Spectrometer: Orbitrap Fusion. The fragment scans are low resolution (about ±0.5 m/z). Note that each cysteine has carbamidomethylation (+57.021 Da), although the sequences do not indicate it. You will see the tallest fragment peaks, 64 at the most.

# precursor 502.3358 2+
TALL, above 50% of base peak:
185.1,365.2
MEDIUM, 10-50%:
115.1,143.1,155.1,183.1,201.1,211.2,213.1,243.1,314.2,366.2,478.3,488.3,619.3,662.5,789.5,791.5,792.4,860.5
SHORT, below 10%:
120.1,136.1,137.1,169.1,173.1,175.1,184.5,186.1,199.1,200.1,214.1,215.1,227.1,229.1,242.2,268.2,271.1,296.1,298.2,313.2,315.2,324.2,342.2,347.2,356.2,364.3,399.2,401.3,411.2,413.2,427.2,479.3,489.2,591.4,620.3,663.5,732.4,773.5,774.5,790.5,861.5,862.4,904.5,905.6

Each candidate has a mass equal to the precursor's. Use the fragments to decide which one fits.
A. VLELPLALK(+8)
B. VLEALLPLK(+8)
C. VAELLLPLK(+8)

Best fit: B
b and y ions matched to peaks: 8 for A, 12 for B and 8 for C.

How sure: high, 99%
Explained peaks:
365.2  y3
185.1  a2
791.5  y7
314.2  a3
213.1  b2
155.1  y1
662.5  y6
792.4  y7 13C
478.3  y4
366.2  y3 13C
137.1  y1-H2O
268.2  y2
591.4  y5
904.5  y8
663.5  y6 13C
773.5  y7-H2O
905.6  y8 13C
347.2  y3-H2O
342.2  b3
324.2  b3-H2O
479.3  y4 13C
413.2  b4